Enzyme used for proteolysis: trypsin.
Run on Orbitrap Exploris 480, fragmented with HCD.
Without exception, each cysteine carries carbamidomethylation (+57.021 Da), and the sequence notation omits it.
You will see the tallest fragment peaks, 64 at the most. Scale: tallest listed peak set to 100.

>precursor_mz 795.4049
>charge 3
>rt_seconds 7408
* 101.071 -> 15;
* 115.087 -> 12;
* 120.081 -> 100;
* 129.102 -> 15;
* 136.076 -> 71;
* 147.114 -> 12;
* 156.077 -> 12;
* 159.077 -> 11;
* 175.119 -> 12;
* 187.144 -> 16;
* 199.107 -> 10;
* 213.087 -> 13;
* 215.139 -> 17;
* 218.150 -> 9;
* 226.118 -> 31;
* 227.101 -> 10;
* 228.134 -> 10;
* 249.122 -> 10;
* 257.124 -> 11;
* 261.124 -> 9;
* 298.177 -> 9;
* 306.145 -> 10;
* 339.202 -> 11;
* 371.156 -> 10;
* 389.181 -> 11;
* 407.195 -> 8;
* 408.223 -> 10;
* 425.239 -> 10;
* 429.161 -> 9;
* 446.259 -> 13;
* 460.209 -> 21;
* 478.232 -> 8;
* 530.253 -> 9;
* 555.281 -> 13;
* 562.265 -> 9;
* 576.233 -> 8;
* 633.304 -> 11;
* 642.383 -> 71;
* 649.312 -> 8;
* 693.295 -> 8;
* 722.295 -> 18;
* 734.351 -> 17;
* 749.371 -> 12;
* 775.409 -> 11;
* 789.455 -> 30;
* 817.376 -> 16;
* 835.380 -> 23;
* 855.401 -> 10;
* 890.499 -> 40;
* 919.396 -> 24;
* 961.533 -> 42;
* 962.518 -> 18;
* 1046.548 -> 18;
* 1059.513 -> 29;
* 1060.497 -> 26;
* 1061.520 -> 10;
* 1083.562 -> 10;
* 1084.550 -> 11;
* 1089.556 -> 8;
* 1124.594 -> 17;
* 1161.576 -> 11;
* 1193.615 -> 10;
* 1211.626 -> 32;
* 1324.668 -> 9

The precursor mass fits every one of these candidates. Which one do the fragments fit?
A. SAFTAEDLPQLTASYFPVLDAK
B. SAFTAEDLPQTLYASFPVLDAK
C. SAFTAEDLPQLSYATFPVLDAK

Option: C; peptide: SAFTAEDLPQLSYATFPVLDAK. Matched b and y ion counts: 14 for A, 13 for B and 17 for C.

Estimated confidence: 99%
Marked peaks:
- y1, 147.114
- y2, 218.150
- y4, 446.259
- y6, 642.383
- y7, 789.455
- y8, 890.499
- y9, 961.533
- y10, 1124.594
- y11, 1211.626
- y14++, 775.409
- b2, 159.077
- b3, 306.145
- b4, 407.195
- b5, 478.232
- b7, 722.295
- b8, 835.380
- b10, 1060.497
- y1-H2O, 129.102
- y11-H2O, 1193.615
- b4-H2O, 389.181
- b8-H2O, 817.376
- internal-PQ, 226.118
- internal-FT, 249.122
- internal-LPQ, 339.202
- internal-PVLD, 425.239
- Imm-Q, 101.071
- Imm-F, 120.081
- Imm-Y, 136.076